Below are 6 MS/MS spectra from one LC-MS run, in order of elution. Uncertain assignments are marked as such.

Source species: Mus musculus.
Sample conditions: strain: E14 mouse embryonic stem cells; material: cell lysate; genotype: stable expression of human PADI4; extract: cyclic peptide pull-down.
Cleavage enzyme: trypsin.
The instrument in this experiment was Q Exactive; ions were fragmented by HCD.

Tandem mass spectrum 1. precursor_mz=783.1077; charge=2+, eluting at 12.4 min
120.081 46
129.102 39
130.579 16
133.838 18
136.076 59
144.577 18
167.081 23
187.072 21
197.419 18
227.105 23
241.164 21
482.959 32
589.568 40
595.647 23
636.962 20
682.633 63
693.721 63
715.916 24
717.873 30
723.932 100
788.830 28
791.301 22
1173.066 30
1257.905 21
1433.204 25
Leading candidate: unknown

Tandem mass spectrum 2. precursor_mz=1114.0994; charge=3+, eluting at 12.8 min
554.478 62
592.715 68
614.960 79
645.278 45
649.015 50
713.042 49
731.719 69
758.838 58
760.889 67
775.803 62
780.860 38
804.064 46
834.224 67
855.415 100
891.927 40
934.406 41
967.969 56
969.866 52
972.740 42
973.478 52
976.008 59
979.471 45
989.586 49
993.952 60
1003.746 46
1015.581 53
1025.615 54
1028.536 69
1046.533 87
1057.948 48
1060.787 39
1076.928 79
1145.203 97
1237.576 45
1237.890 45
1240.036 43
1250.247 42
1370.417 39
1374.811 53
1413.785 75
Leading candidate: unknown

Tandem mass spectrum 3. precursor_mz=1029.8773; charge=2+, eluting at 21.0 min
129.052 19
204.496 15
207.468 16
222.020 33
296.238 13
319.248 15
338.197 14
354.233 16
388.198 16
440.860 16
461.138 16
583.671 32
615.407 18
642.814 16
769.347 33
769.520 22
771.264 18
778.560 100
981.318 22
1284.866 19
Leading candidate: unidentified

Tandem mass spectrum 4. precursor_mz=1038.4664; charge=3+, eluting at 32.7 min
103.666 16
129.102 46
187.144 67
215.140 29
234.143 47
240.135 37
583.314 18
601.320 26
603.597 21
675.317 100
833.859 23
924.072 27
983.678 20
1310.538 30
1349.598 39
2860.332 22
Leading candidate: none found

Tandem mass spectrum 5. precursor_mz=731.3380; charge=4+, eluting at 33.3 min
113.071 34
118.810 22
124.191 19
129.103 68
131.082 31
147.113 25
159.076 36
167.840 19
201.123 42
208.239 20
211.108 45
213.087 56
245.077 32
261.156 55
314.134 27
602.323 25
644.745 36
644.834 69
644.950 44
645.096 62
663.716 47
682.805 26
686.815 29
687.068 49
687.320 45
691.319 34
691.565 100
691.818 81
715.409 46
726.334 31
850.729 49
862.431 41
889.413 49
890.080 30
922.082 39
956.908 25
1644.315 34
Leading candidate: unknown

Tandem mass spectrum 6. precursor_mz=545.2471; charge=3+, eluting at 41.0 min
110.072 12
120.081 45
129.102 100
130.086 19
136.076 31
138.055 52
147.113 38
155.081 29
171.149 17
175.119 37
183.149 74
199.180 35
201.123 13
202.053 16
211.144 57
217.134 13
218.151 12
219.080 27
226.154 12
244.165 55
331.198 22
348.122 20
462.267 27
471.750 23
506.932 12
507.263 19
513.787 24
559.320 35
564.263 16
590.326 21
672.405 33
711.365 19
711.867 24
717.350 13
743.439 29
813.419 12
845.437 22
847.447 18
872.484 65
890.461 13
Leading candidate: no peptide assigned